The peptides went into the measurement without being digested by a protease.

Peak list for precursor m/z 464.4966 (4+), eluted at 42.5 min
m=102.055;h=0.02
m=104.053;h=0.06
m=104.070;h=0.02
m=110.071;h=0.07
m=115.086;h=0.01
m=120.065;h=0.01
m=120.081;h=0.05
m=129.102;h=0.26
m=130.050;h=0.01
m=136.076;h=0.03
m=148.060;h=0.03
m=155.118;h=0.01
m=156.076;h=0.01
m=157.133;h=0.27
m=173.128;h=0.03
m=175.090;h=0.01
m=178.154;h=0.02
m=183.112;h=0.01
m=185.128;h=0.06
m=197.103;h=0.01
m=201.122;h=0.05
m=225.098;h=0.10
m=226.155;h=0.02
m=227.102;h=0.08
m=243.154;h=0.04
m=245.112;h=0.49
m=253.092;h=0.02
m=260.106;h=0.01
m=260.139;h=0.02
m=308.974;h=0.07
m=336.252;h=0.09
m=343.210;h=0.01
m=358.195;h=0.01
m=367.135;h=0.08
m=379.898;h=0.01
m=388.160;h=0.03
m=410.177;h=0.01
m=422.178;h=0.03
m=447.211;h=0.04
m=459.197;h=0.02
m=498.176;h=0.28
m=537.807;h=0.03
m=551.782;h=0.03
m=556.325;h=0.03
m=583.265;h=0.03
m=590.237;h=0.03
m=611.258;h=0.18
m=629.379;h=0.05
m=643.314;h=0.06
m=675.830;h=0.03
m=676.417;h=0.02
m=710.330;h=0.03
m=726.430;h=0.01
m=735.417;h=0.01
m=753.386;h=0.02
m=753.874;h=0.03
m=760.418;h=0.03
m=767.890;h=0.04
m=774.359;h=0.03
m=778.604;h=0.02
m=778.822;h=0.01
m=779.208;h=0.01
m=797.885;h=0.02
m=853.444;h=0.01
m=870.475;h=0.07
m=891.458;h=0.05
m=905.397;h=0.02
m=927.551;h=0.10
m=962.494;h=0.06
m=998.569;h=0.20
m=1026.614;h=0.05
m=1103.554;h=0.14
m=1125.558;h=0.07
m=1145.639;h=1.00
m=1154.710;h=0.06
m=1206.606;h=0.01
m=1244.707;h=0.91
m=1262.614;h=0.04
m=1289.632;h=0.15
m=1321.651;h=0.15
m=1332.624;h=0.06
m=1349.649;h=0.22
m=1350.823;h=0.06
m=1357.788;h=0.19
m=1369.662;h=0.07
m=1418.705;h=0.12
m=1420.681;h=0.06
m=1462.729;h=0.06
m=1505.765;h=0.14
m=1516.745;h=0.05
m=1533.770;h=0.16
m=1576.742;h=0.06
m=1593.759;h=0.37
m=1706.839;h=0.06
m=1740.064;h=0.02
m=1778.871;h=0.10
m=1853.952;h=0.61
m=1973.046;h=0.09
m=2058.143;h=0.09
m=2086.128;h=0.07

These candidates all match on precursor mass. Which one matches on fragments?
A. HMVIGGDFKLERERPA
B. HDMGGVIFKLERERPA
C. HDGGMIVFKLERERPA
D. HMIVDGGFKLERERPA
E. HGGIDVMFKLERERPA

C fits best. Number of matched b and y ions: 5 for A, 8 for B, 11 for C, 5 for D and 5 for E.

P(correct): 0.99
Interpreted peaks: 1145.639 is y9, 1244.707 is y10, 498.176 is b5, 998.569 is y8, 1357.788 is y11, 611.258 is b6, 225.098 is a2, 367.135 is b4, 110.071 is H immonium, 870.475 is y7, 104.053 is M immonium, 120.081 is F immonium, 710.330 is b7, 583.265 is a6, 253.092 is b2, 102.055 is E immonium, 343.210 is y3, 853.444 is y7-17